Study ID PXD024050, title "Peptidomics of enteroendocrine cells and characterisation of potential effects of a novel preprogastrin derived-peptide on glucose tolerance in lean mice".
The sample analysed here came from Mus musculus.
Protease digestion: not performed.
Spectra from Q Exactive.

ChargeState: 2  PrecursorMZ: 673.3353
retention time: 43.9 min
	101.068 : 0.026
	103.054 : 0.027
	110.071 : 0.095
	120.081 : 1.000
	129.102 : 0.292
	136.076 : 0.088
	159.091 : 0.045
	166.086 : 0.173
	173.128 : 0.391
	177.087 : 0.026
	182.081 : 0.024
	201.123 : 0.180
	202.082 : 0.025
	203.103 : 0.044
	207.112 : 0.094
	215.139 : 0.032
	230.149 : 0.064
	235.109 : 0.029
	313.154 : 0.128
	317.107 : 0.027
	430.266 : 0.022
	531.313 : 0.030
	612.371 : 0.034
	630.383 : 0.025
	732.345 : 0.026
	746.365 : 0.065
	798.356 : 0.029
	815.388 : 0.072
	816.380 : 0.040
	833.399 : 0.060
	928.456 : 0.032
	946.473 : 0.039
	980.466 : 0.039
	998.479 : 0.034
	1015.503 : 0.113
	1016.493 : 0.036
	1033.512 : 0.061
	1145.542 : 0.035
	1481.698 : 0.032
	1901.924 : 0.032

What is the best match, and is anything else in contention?
TVTKTVSNDSFF (very high, 99%)

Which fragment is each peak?
120.081	Imm-F
166.086	y1
173.128	a2
201.123	b2
202.082	int(SN)
207.112	int(SF-CO)
230.149	int(TK)
235.109	int(SF)
313.154	y2
317.107	int(SND)
430.266	b4
531.313	b5
612.371	b6-H2O
630.383	b6
946.473	b9
1015.503	b10-H2O
1016.493	b10-NH3
1033.512	b10
1145.542	y10

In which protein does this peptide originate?
Nucleosome assembly protein 1-like 1 (Nap1l1, P28656), residues 287 to 298.

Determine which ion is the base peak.
m/z 120.081 is identified as Imm-F, representing the immonium ion of phenylalanine.

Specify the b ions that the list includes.
b2, b4, b5, b6, b9 and b10.